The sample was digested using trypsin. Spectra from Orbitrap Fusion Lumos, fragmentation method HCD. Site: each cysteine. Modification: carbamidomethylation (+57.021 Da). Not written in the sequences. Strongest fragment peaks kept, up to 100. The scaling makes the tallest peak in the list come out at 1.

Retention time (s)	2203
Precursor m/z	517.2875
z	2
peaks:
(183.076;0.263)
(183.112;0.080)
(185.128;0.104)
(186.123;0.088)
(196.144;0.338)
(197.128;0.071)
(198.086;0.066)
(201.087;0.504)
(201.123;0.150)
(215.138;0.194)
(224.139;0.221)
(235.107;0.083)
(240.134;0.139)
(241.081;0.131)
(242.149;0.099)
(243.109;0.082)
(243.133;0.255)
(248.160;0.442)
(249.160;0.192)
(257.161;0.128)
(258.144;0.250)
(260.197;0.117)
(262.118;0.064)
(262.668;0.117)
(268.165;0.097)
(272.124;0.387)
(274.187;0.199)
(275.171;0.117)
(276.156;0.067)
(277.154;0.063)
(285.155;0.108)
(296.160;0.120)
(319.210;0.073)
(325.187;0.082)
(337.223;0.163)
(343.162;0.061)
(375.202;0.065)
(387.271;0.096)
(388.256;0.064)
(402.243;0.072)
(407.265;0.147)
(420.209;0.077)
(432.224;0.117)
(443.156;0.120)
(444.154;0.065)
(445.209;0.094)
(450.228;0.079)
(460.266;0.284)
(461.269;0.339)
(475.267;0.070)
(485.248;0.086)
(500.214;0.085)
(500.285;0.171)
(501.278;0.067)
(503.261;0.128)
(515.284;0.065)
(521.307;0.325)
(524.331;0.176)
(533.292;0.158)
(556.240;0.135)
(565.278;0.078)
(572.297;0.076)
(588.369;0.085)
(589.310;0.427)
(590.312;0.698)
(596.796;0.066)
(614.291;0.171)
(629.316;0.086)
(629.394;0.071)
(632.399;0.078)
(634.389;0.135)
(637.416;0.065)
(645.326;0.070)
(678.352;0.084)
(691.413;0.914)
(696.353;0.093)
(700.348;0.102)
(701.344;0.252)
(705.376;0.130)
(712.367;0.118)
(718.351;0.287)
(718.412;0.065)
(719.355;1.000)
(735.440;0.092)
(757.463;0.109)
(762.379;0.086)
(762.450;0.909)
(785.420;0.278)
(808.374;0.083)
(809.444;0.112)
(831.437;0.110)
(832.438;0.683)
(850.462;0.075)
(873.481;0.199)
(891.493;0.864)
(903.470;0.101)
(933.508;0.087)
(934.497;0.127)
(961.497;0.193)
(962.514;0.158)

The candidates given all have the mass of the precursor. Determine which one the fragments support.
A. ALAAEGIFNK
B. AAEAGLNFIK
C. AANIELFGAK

Answer: B

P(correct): 99%
Marked peaks: y2 = 260.197; y3 = 407.265; y4 = 521.307; y5 = 634.389; y6 = 691.413; y7 = 762.450; y8 = 891.493; b3 = 272.124; b4 = 343.162; y8-18 = 873.481; int(AGL) = 242.149; int(GLN) = 285.155; int(LNF) = 375.202; int(GLNF) = 432.224
Apparently also in the isolation window: EALEEWVR, charge 2, m/z 516.26; its peaks: b2 = 201.087; y2 = 274.187; y3 = 460.266; y4 = 589.310; y5 = 718.351; y6 = 831.437